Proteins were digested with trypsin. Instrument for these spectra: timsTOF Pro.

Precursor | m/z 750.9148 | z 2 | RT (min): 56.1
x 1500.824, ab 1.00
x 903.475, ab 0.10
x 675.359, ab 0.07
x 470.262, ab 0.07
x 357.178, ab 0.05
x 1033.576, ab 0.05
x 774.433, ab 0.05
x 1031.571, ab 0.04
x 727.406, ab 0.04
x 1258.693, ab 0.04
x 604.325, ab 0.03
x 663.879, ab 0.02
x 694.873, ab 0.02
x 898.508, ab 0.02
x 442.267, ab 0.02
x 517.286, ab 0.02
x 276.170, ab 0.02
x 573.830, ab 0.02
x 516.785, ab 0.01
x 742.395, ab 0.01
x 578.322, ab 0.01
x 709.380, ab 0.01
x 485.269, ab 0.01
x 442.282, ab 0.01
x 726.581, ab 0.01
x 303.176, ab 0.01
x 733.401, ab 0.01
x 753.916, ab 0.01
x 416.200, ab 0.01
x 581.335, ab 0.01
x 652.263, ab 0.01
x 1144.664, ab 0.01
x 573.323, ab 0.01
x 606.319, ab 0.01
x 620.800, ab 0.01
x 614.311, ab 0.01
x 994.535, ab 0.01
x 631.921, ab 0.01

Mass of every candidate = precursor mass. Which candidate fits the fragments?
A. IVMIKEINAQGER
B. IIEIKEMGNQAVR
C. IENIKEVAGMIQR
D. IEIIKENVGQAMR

Select C (IENIKEVAGMIQR).

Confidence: confident
Explained peaks: y2 at 303.18, b3 at 357.18, a4 at 442.27, b4 at 470.26, b5-NH3 at 581.34, y5 at 604.33, y6 at 675.36, b6 at 727.41, p-NH3²⁺ at 742.40, y7 at 774.43, y8 at 903.48, y9 at 1031.57, y10 at 1144.66, y11 at 1258.69, p at 1500.82